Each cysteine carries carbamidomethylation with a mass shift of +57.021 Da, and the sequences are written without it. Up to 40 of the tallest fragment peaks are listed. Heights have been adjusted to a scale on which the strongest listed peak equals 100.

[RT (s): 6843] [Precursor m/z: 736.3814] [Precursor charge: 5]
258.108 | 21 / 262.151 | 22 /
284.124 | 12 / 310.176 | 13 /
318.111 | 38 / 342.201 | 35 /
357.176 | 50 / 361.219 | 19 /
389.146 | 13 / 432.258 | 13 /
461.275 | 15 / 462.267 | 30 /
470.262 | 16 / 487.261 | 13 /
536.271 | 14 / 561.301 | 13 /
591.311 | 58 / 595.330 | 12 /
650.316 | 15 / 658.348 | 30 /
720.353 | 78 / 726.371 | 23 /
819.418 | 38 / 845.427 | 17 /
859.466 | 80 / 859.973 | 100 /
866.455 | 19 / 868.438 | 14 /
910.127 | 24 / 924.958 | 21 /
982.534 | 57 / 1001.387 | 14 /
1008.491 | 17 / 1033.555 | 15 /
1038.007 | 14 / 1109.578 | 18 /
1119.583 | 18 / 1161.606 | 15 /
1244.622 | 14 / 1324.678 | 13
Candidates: {"LRNPNTEQNDRLPWNVGVLHYQTLVEETVSR": "good, 90%"}
Modifications: none
Formula: C160H253N49O51
Calculated mass: 3676.8710 Da
Precursor mass error: -0.1 ppm
Share of listed intensity explained: 36%
Bonds covered: 12 of 30
From protein: Complement component C9 (A0A8C4F532)
Protein positions: 241-271
Stretches of unproven order: L1-N5, T6-L12, P13-N15, V16-H20, T23-L24, S30-R31
Ion assignments:
* 262.151 = y2
* 361.219 = y3
* 462.267 = y4
* 591.311 = y5
* 720.353 = y6
* 819.418 = y7
* 1033.555 = y9
* 1161.606 = y10
* 1324.678 = y11
* 595.330 = b5
* 726.371 = b12²⁺
* 924.958 = b15²⁺
* 342.201 = int LVE

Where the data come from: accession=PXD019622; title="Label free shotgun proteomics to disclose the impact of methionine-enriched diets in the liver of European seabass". This one is from Dicentrarchus labrax. Digest: trypsin. MS instrument: Q Exactive.